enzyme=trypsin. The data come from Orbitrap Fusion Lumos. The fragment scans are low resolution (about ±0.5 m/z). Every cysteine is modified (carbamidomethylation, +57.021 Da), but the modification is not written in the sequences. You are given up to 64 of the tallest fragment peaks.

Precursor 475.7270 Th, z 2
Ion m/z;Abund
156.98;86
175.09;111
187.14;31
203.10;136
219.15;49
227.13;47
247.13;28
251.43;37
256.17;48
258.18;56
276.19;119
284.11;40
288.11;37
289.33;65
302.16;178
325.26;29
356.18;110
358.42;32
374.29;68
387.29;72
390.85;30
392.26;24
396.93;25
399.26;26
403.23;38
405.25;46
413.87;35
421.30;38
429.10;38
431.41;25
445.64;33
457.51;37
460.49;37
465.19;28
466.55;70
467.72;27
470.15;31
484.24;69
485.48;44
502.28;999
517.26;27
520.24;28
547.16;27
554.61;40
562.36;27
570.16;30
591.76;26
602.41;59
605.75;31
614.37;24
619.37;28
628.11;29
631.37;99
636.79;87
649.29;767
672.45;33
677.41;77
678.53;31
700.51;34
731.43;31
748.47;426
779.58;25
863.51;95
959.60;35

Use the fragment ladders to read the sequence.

The precursor, m/z 475.7270 with charge state 2+, has neutral mass 949.439 Da.

With water plus a proton (19.018) as the starting point, the y ladder from the C-terminus reads:
y2 276.19: +257.17 = a gap consistent with A + W, or C(+57.02) + P, or E + K/Q, or R + T
y3 405.25: +129.06 = E
y4 502.28: +97.03 = P
y5 649.29: +147.01 = F
y6 748.47: +99.18 = V
y7 863.51: +115.04 = D
From the last y ion up to MH+: 86.94 = S

The b series goes from the N-terminus, and its starting value is a proton (1.007):
b2 203.10: +202.09 = a gap consistent with A + M, or D + S, or T + T
b3 302.16: +99.06 = V

These singly charged ions give only part of the sequence: SDVFPE<257.17>.

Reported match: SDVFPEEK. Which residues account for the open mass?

257.17 Da is EK, whose residues add up to 257.138.
Calculated mass 949.439 Da; observed 949.439 Da.

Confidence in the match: near certain, 99%
Annotated peaks: {"y2": 276.19, "y3": 405.25, "y4": 502.28, "y5": 649.29, "y6": 748.47, "y7": 863.51, "b2": 203.10, "b3": 302.16, "y2-H2O": 258.18, "y3-H2O": 387.29, "y4-H2O": 484.24, "y5-H2O": 631.37, "y6-NH3": 731.43, "b3-H2O": 284.11, "a2": 175.09}